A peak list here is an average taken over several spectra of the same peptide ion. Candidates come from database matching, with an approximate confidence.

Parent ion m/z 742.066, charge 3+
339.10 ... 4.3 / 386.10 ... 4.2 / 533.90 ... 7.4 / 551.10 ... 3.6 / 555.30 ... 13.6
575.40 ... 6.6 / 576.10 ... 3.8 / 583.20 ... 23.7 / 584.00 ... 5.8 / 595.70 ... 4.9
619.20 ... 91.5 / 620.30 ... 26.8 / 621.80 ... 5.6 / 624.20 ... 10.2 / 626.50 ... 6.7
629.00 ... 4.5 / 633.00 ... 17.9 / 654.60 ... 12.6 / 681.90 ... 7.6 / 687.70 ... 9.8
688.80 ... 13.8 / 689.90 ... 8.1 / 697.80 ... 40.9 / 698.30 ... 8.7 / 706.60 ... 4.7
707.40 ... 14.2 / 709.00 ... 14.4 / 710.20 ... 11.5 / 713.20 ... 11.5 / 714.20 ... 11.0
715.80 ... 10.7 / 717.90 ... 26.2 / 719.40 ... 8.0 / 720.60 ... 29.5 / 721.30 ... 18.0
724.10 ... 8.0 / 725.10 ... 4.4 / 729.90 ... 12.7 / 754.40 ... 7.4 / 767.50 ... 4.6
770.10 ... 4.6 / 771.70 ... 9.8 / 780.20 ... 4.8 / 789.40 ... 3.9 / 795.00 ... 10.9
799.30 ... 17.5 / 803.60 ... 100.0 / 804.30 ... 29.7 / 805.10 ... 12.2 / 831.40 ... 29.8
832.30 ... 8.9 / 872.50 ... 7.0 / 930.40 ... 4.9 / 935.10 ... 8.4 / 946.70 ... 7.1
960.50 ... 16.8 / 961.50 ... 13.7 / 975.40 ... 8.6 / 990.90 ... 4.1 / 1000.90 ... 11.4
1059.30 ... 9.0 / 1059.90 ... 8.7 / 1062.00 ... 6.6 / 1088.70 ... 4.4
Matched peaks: 619.20 [y5]; 831.40 [y7 +LV]; 960.50 [y8 +E]; 713.20 [y13++]; 990.90 [y18++]; 799.30 [b7]; 533.90 [b10++ +PGL]; 583.20 [b11++ +V]; 633.00 [b12++ +V]; 697.80 [b13++ +E]; 803.60 [b15++ +LV]; 339.10 [b3-H2O]; 620.30 [y5 M+1]; 832.30 [y7 M+1]
Peptide call: DKLM[Oxidation]ASHPGLVVELVPM[Oxidation]VTR (confidence 99%)
Mods: oxidation on M4 and oxidation on M17
Chemical formula: C97H166N26O29S2
Cleavages seen: 7 of 19
Residues the ladder does not order: D1-K2, L3-H7, P8-L10, L14-V15, P16-R20

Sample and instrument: The sample was taken from Escherichia coli. Precursor fragmentation: CID. Expect fragment mass errors of up to 0.5 m/z.